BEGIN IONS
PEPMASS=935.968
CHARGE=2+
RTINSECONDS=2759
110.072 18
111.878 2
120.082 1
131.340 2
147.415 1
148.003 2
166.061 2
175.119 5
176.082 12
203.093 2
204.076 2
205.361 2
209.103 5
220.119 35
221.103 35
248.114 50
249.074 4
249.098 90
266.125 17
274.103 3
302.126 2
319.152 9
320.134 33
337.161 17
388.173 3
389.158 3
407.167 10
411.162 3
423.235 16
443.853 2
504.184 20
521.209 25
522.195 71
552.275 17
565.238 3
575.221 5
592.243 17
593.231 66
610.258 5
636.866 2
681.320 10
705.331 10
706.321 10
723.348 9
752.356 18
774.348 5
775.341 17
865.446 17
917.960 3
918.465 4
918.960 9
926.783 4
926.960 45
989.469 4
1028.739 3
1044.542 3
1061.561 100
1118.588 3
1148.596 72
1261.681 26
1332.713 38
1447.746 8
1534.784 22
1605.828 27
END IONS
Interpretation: QHASDALSPVLAEETFR
Match probability: 0.99
Alternatives: -
PTMs: none; Calculated monoisotopic mass: 1869.9221 Da; Matched intensity: 80%; Cleavages seen: 13 of 16; Taxon: Homo sapiens; Measured neutral mass: 1869.921 Da; Residues whose order the peaks leave open: Q1-H2, P9-V10, T15-F16
Identified fragments: 1061.561 y9, 249.098 b2-NH3, 1148.596 y10, 522.195 b5-NH3, 593.231 b6-NH3, 248.114 b2-H2O, 926.960 p-H2O++, 1332.713 y12, 320.134 b3-NH3, 1261.681 y11, 521.209 b5-H2O, 1534.784 y14, 752.356 y6, 110.072 H immonium, 266.125 b2, 592.243 b6-H2O, 865.446 y7, 552.275 y4, 337.161 b3, 423.235 y3, 706.321 b7-NH3, 681.320 y5, 705.331 b7-H2O, 407.167 b4-NH3, 723.348 b7, 319.152 b3-H2O, 1447.746 y13, 175.119 y1, 610.258 b6, 209.103 HA internal, 989.469 b10-NH3, 274.103 ASD internal, 1044.542 y9-NH3, 411.162 HASD internal, 120.082 F immonium

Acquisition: The material is from Homo sapiens. Enzyme: trypsin. The method of fragmentation was HCD.